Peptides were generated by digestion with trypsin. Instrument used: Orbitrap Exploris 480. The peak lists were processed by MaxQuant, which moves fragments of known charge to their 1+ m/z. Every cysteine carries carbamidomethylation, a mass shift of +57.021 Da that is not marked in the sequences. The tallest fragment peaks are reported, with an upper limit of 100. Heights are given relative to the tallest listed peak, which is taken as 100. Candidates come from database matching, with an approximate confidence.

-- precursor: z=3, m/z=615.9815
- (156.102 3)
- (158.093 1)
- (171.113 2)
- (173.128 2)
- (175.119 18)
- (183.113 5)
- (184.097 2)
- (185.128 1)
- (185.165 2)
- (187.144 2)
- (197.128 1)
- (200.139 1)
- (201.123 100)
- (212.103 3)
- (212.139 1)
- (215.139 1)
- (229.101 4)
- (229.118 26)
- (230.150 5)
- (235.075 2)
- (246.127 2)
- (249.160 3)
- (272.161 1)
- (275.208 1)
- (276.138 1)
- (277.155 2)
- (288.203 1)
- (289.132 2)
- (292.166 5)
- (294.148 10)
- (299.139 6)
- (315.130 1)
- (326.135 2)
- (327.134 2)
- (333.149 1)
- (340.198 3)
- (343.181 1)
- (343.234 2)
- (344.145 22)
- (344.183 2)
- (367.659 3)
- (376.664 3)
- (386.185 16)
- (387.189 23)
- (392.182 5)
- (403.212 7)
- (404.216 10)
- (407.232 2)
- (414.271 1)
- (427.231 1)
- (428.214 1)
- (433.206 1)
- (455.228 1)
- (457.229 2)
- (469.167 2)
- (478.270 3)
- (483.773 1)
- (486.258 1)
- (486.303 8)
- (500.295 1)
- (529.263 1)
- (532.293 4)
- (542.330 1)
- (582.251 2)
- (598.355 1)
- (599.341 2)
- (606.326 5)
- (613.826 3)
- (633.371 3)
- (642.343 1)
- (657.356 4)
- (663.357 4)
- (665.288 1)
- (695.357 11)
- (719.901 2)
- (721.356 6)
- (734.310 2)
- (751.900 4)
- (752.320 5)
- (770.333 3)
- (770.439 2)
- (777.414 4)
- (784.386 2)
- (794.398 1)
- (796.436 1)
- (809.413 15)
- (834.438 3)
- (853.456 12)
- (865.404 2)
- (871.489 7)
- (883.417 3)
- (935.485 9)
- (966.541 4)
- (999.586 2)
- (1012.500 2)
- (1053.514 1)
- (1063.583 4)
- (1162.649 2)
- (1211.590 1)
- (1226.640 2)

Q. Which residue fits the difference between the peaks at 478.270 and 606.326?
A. Gap 128.056: glutamine (Q), residue mass 128.059.

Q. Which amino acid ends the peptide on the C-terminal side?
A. K, lysine.

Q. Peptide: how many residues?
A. The peptide is 15 residues long.

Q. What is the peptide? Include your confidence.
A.
1. DLDIYYKTLDQAIM(+15.99)K: 0.99

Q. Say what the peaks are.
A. [(185.13, "int AI"), (187.14, "int TL-CO"), (197.13, "int TL-H2O"), (201.12, "a_2"), (215.14, "int TL"), (229.12, "b_2"), (230.15, "y_2-CH4SO"), (249.16, "int IY-CO"), (276.14, "y_2-H2O"), (277.16, "int IY"), (292.17, "int YK"), (294.15, "y_2"), (299.14, "int YY-CO"), (315.13, "int DQA"), (326.14, "b_3-H2O"), (327.13, "int YY"), (343.23, "y_3-CH4SO"), (344.15, "b_3"), (392.18, "int DIY"), (407.23, "y_3"), (414.27, "y_4-CH4SO"), (428.21, "int LDQA"), (455.23, "int YYK"), (457.23, "b_4"), (478.27, "y_4"), (500.30, "y_9-CH4SO^2"), (532.29, "y_9^2"), (542.33, "y_5-CH4SO"), (606.33, "y_5"), (613.83, "y_10^2"), (657.36, "y_6-CH4SO"), (663.36, "y_11-CH4SO^2"), (695.36, "y_11^2"), (719.90, "y_12-CH4SO^2"), (721.36, "y_6"), (751.90, "y_12^2"), (770.44, "y_7-CH4SO"), (777.41, "y_13-CH4SO^2"), (809.41, "y_13^2"), (834.44, "y_7"), (871.49, "y_8-CH4SO"), (935.49, "y_8"), (999.59, "y_9-CH4SO"), (1012.50, "b_8"), (1063.58, "y_9"), (1162.65, "y_10-CH4SO"), (1226.64, "y_10")]

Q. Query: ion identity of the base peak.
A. m/z 201.123 is a_2: the first 2 residues (DL), charge 1+, minus CO.